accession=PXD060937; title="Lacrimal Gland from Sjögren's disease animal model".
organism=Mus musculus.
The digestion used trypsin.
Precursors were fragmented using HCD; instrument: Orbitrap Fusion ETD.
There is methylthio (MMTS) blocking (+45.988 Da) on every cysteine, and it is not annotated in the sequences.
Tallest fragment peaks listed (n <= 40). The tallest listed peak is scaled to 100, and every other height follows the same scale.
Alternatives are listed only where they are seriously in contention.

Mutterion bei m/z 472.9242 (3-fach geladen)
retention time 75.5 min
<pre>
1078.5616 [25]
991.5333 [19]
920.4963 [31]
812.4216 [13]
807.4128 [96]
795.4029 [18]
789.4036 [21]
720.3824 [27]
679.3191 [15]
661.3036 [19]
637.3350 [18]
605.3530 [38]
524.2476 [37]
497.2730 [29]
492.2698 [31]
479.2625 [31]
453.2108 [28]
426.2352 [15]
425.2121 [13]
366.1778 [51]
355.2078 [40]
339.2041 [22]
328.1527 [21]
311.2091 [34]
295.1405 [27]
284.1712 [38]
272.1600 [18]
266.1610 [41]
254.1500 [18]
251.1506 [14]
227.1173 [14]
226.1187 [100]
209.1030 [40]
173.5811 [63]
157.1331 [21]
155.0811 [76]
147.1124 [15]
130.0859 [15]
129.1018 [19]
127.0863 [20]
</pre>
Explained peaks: 147.1124 -> y1 +K; 991.5333 -> y8; 1078.5616 -> y9 +S; 339.2041 -> b3 +(-17.03)-QKV; 426.2352 -> b4 +S; 807.4128 -> b7 +FSF; 129.1018 -> y1-18; 130.0859 -> y1-17; 789.4036 -> b7-18; 311.2091 -> a3
Shortlist:
1. (-17.03)-QKVSFSFSFTKK, low, 50%
2. HPTDIRPPEQVK, very low, 15%
3. none of these, very low, 35%
Different peptides fit this precursor.